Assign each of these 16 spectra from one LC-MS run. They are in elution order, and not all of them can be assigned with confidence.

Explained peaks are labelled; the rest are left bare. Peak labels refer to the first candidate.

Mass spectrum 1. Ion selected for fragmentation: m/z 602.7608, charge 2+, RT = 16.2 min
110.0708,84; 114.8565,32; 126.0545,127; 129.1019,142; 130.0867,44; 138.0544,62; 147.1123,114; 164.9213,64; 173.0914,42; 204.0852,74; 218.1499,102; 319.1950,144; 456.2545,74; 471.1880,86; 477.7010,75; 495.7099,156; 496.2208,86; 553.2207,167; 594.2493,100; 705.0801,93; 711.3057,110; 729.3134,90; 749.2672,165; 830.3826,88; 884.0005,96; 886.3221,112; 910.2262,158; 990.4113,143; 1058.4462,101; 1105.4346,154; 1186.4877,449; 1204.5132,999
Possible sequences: no peptide assigned
Observed mass: 1203.507 Da

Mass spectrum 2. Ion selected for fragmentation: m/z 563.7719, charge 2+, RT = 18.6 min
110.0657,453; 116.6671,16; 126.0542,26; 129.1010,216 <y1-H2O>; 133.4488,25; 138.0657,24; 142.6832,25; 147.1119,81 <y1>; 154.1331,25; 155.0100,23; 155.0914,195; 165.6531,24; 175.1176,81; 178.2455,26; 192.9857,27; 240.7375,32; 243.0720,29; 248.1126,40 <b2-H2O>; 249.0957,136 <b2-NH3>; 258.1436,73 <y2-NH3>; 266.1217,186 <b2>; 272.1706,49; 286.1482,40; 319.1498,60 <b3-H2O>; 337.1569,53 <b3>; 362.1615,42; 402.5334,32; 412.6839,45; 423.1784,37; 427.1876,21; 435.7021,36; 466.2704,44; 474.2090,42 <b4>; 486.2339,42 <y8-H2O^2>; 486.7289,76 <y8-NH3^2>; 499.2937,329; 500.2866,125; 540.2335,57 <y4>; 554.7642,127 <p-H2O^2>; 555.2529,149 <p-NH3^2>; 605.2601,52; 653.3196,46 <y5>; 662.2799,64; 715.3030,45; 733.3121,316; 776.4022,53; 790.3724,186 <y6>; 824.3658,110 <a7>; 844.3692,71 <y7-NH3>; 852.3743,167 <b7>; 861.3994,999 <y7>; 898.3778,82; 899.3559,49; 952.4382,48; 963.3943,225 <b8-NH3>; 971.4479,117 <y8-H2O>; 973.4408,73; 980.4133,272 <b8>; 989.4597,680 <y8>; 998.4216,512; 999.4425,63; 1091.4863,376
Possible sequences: {"HQAHINEQK with a sodium ion in place of a proton (+21.982 Da); the site is not settled": "probable"}
Observed mass: 1125.529 Da

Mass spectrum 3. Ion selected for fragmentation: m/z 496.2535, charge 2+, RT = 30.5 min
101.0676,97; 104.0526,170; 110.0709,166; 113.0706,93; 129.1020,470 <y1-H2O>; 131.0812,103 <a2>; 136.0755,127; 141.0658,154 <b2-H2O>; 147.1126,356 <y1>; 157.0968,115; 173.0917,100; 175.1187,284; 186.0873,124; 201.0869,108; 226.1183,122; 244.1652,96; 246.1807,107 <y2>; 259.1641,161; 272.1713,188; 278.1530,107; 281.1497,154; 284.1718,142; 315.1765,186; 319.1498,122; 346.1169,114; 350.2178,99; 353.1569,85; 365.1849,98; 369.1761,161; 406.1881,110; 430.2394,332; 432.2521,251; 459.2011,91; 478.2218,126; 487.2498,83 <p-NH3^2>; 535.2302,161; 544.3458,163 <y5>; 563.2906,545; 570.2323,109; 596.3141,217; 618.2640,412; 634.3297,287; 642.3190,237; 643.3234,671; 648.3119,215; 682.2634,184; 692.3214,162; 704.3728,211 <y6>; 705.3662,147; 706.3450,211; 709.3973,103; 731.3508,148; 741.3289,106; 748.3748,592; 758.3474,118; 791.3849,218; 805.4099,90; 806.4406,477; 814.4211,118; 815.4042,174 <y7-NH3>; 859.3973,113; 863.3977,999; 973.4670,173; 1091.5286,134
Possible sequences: {"GTQC[+57.0215]ANIVK via the M+1 peak": "favoured"}
Observed mass: 990.492 Da (M+1 peak)

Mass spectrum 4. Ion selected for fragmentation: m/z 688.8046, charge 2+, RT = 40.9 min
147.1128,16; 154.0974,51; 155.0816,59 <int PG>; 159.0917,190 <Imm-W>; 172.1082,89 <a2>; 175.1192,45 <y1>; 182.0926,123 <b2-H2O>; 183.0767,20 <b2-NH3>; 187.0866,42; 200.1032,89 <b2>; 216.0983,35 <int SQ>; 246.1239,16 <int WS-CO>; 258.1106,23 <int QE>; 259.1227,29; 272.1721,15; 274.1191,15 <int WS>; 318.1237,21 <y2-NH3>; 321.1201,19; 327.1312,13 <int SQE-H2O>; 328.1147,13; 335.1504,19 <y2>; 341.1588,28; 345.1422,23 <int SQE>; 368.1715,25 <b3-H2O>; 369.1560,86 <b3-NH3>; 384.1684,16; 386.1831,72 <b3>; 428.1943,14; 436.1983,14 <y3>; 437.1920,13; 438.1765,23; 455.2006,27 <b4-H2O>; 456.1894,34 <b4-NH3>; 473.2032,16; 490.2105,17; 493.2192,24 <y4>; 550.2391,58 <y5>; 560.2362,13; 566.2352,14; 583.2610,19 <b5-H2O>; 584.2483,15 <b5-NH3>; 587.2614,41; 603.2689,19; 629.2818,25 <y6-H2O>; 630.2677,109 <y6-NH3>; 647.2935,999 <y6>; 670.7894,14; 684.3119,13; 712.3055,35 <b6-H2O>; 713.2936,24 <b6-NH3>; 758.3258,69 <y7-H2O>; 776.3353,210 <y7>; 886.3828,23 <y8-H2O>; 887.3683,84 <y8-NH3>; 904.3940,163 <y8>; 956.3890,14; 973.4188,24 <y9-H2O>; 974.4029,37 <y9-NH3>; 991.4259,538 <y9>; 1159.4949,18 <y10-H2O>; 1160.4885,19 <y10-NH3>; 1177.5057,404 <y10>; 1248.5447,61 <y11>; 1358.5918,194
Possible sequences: {"QAWSQEPGGTC[+57.0215]R": "secure"}
Cleavages seen: 11 of 11
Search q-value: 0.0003
Observed mass: 1375.595 Da

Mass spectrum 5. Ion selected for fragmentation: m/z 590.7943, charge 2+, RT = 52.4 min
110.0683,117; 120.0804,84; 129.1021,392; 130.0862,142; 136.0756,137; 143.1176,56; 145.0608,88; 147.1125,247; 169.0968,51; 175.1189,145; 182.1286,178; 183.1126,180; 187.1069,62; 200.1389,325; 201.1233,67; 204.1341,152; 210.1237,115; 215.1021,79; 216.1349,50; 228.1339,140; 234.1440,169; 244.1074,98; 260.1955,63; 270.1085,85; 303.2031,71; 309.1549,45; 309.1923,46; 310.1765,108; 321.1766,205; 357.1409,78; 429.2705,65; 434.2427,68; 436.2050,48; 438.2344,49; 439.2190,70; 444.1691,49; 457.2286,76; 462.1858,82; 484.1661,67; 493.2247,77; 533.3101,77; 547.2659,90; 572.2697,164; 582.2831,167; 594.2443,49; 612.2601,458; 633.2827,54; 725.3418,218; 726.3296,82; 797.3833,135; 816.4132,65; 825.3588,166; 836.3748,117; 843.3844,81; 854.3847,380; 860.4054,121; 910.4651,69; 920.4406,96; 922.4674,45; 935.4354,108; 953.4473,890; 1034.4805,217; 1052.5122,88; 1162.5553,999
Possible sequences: unassigned
Observed mass: 1179.574 Da

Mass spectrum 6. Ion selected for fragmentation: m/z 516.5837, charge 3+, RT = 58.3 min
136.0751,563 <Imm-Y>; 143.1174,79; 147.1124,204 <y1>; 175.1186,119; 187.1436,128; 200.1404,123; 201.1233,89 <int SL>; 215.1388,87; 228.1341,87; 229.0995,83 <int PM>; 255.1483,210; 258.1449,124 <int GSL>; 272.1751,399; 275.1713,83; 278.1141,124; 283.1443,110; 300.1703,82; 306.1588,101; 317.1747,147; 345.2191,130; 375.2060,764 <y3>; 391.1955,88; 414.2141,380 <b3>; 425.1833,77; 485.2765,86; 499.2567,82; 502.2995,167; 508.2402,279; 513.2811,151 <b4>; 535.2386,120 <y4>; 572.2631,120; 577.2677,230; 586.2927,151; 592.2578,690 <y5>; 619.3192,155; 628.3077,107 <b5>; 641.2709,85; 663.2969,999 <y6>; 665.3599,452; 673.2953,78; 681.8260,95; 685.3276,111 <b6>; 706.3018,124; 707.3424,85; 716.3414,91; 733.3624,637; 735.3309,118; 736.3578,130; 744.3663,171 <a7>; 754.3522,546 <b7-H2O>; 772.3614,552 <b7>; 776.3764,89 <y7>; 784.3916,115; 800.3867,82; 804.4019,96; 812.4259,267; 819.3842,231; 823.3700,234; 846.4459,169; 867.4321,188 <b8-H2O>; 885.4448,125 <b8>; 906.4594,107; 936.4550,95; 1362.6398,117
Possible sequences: {"IYHVDGSLAGC[+57.0215]PMK": "secure"}
Cleavages seen: 10 of 13
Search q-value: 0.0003
Observed mass: 1546.729 Da

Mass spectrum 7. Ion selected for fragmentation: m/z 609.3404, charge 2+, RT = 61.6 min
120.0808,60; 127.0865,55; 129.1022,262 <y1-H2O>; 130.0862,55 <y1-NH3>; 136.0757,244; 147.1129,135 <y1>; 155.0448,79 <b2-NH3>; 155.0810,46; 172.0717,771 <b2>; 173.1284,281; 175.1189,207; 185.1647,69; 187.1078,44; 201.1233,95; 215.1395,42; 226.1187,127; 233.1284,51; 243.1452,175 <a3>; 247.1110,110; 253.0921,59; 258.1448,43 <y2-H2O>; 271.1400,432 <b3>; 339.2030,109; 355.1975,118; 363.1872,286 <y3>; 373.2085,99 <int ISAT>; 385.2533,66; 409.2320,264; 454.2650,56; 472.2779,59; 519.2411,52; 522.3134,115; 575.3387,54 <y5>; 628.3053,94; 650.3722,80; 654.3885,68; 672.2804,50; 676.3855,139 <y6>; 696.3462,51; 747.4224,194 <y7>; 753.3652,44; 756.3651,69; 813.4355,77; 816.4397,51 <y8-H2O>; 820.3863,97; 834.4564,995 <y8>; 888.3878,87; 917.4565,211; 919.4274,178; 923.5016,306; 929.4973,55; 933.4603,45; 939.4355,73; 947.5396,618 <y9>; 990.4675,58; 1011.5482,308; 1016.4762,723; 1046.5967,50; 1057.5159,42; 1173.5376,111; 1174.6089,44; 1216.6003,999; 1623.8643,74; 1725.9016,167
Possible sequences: {"GNVISATIVSEK": "secure"}
Cleavages seen: 8 of 11
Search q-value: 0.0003
Observed mass: 1216.666 Da

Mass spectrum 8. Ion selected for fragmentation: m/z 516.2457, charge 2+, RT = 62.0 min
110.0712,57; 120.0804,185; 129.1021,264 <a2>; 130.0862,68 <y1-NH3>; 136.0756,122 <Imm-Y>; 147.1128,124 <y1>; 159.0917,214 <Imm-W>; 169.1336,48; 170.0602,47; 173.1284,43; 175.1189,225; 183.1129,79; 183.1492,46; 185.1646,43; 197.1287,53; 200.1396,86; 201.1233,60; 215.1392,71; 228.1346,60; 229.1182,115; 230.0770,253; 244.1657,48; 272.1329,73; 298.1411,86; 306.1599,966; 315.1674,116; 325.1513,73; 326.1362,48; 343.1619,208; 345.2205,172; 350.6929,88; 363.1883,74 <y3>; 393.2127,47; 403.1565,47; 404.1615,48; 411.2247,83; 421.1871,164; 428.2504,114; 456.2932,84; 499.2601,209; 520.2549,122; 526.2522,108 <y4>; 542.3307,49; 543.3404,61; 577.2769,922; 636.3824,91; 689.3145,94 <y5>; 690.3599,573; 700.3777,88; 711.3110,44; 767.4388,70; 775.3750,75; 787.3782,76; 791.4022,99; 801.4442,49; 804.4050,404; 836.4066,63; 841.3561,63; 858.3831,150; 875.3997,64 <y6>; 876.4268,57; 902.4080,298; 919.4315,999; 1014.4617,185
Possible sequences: {"GVWYYTDK": "probable"}
Cleavages seen: 5 of 7
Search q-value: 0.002
Observed mass: 1030.477 Da

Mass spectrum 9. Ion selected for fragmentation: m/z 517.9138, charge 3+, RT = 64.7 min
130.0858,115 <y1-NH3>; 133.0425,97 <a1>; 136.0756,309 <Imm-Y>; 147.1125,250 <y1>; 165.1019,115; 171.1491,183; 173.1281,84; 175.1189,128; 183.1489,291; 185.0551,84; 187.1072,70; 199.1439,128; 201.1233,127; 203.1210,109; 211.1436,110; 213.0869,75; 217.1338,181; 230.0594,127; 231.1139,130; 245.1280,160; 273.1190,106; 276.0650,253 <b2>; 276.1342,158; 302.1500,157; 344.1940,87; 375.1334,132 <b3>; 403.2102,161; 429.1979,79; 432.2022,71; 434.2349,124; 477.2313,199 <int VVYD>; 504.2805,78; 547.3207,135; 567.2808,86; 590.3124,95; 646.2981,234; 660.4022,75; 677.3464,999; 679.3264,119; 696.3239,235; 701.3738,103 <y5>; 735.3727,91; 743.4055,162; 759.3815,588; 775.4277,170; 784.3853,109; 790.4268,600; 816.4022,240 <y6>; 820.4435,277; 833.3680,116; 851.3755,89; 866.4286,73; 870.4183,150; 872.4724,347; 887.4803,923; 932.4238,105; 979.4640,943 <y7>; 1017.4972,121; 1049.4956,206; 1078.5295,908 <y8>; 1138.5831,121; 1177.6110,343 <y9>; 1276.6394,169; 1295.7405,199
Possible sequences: {"C[+57.0215]DVVVYDRPWDK": "secure"}
Cleavages seen: 7 of 11
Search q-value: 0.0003
Observed mass: 1550.720 Da

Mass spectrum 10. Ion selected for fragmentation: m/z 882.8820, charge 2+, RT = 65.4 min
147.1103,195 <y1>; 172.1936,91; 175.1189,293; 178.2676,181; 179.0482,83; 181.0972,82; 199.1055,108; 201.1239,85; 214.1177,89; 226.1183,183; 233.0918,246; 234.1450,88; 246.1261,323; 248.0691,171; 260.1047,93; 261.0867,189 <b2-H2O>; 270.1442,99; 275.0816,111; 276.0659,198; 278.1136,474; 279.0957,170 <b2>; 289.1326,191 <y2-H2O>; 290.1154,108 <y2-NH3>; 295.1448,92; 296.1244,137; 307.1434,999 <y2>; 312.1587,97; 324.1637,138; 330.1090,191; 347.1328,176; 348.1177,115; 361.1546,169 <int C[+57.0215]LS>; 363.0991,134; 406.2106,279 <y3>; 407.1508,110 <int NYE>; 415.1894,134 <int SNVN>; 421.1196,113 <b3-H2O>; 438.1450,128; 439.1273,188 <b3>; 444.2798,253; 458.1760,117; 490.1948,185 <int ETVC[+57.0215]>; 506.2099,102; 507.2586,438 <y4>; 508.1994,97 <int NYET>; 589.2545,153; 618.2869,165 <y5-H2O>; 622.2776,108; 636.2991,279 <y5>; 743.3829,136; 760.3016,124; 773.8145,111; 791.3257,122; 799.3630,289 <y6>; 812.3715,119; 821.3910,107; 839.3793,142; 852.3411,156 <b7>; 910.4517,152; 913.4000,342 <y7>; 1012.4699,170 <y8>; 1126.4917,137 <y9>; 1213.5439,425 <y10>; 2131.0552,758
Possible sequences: {"YN[+0.9840]C[+57.0215]LSNVNYETVC[+57.0215]K": "favoured"}
Observed mass: 1763.749 Da

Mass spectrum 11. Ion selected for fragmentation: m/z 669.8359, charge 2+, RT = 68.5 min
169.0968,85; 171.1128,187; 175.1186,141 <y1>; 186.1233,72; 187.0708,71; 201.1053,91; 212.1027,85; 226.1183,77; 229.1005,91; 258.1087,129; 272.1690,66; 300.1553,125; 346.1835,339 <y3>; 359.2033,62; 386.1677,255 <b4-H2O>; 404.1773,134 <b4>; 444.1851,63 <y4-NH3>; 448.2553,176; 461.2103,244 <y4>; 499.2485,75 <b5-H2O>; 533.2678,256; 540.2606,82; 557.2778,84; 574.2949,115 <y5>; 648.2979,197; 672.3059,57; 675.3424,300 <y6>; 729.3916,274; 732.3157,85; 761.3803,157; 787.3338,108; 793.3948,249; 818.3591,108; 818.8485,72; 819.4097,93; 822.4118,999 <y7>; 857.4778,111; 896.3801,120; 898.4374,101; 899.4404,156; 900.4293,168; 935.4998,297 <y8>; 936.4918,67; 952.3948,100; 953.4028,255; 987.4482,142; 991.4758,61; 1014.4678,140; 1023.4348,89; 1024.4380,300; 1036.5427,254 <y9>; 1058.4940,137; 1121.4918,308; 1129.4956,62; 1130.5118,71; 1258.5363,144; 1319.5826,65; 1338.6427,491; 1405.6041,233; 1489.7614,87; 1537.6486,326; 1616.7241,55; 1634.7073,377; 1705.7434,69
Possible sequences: {"[+57.0215]-SGTTIFTIDGNR": "favoured"}
Observed mass: 1337.657 Da

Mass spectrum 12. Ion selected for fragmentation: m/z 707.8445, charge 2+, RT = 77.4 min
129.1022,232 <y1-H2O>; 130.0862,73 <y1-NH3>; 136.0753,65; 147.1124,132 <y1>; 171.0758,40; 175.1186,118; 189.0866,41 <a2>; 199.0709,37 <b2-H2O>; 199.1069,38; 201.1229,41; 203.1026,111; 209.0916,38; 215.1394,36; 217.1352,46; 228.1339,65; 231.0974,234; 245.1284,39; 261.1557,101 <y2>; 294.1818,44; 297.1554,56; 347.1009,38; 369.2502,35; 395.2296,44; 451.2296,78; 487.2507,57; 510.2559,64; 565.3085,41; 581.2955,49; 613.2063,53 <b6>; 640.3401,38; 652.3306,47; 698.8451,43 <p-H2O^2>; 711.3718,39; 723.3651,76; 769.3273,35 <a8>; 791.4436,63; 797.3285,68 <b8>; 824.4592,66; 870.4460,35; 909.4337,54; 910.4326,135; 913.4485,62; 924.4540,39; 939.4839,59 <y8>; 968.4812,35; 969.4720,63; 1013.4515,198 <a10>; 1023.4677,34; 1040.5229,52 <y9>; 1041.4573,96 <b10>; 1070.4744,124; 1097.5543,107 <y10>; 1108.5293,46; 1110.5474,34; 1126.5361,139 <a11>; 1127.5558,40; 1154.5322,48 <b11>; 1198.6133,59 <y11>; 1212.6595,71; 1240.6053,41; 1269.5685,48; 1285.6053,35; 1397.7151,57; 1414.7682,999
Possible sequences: {"ESTGTDLAPFLNK + a sodium ion in place of a proton (+21.982 Da) (site open)": "probable"}
Observed mass: 1413.674 Da

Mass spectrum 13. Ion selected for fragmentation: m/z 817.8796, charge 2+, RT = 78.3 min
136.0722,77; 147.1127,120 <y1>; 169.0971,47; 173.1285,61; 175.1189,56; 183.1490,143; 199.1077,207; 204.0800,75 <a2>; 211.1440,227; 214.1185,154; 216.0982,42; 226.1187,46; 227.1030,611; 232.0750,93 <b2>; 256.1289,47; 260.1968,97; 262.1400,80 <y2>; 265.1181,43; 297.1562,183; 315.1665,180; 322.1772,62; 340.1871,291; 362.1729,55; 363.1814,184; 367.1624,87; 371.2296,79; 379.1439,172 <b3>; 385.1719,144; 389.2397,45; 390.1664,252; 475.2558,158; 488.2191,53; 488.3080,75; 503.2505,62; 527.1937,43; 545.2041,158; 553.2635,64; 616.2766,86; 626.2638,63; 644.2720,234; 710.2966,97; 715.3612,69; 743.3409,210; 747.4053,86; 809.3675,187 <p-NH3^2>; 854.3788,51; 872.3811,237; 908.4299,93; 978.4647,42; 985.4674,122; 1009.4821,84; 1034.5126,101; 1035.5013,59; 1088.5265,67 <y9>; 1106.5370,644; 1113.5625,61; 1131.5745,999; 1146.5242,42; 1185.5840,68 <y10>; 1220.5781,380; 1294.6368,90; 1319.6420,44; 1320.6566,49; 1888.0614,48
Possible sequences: {"C[+57.0215]AFAPQTFYSTVDK": "favoured"}
Observed mass: 1633.745 Da

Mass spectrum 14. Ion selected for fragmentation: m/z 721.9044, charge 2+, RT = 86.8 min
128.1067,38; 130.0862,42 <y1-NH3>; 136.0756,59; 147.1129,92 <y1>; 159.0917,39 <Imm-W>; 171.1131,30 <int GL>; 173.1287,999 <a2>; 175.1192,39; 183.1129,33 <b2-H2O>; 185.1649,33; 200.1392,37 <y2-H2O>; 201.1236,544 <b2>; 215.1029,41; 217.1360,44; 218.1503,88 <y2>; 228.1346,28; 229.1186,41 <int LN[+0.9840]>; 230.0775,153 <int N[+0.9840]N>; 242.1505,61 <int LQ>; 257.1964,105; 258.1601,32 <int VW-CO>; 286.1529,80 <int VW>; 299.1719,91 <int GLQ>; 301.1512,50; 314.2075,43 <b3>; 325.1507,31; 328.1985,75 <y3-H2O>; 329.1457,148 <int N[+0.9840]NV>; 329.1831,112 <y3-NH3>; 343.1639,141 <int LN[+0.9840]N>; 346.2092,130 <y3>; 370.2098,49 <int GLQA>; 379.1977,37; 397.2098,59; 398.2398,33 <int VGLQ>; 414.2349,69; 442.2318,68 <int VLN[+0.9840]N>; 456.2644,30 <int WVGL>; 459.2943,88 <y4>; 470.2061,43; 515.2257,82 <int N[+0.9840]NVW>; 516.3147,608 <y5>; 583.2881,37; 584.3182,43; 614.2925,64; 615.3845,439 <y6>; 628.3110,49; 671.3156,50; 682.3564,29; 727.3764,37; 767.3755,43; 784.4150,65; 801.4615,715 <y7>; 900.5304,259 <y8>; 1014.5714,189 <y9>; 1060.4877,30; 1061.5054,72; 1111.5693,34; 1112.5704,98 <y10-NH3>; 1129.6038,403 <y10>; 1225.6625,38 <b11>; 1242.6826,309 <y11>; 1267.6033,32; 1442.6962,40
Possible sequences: {"TVLN[+0.9840]NVWVGLQAK": "secure"}
Cleavages seen: 11 of 12
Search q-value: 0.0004
Observed mass: 1441.794 Da

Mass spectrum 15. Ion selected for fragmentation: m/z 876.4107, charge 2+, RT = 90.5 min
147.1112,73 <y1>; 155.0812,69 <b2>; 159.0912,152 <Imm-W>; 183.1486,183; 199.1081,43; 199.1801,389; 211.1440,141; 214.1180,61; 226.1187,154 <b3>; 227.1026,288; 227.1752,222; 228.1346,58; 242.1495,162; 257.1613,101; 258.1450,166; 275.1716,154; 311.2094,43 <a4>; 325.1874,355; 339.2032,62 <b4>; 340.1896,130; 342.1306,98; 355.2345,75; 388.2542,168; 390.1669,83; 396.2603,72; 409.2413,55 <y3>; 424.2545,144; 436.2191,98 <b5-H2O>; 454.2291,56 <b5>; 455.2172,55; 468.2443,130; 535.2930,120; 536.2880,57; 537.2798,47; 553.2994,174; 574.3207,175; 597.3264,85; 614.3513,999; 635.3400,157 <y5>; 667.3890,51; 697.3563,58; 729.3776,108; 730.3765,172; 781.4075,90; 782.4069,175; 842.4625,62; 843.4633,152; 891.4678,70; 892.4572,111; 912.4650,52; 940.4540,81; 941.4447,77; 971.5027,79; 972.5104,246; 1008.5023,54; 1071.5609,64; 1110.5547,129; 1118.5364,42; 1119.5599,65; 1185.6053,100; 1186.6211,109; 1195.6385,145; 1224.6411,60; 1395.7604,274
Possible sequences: {"PGAIDQSMMWPEYVK": "favoured"}
Observed mass: 1750.807 Da

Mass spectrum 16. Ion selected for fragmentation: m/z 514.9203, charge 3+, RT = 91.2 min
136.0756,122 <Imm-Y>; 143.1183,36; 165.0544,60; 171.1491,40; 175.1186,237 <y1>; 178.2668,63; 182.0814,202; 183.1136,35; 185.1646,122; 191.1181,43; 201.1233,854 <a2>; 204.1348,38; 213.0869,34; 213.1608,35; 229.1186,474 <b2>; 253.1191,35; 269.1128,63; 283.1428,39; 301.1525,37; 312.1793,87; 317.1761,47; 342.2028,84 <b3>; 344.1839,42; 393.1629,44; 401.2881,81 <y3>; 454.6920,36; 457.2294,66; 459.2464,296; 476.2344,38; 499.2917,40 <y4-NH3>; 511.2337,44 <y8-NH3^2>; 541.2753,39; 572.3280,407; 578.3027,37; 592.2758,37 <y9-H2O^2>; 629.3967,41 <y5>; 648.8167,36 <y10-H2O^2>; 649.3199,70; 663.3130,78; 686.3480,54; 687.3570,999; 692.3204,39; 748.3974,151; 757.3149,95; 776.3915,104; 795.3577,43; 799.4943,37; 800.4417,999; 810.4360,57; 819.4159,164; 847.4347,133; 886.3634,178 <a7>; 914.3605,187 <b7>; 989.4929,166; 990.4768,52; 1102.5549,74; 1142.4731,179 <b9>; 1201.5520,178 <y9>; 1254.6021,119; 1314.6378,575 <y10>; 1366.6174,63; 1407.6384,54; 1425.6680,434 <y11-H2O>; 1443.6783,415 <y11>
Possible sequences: {"VELYNQELDLLR plus a calcium ion in place of two protons (+37.947 Da), site not determined": "probable"}
Observed mass: 1541.739 Da

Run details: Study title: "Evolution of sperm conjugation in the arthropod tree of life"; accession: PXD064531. The study traces how sperm conjugation evolved across arthropods and uses comparative proteomics of spermatostyles (sperm conjugate structures) from true bugs to test for molecular convergence with beetles. Spermatostyles pooled from several males were prepared in two replicate samples per species, each split into four gel slices. Sample conditions: organism: Cuerna striata; material: spermatostyles (pooled from several males); extract: SDS-PAGE gel slice, in-gel tryptic digest; fraction: gel slice 4. Protease for the digest: trypsin. Spectrometer: Orbitrap Fusion Lumos.